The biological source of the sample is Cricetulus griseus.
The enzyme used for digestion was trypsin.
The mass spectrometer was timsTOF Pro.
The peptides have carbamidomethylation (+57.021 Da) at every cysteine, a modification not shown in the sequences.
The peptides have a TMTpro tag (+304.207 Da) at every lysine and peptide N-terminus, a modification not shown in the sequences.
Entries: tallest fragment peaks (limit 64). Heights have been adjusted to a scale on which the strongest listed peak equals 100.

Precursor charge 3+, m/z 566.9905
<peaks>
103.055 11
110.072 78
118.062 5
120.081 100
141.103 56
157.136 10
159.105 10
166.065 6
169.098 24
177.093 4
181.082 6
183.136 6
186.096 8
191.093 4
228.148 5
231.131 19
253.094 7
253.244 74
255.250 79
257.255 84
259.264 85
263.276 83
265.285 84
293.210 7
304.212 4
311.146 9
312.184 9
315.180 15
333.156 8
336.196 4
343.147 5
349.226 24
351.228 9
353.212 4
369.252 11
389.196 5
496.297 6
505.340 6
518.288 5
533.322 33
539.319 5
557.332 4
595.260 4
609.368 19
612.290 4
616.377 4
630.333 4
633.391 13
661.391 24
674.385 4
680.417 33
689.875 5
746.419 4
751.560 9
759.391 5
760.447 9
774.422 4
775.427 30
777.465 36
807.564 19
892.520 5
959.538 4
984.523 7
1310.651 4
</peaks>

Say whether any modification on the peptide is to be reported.
Negative.

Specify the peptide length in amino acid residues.
12 residues.

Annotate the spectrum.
{"120.081": "Imm-F", "110.072": "Imm-H", "777.465": "y7", "533.322": "b2", "680.417": "y6", "775.427": "b4", "661.391": "b3", "633.391": "a3", "312.184": "y2", "760.447": "y7-17", "496.297": "y4", "505.340": "a2"}

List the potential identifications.
VEQNFPAIAIHR
Probability correct: 99%

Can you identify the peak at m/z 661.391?
m/z 661.391: b3, the first 3 residues (VEQ), charge 1+.

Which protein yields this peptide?
RNA helicase (H671_3g9859, A0A061IEQ4), residues 321 to 332; number of other genes with the same peptide: 4.

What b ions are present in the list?
b2, b3 and b4.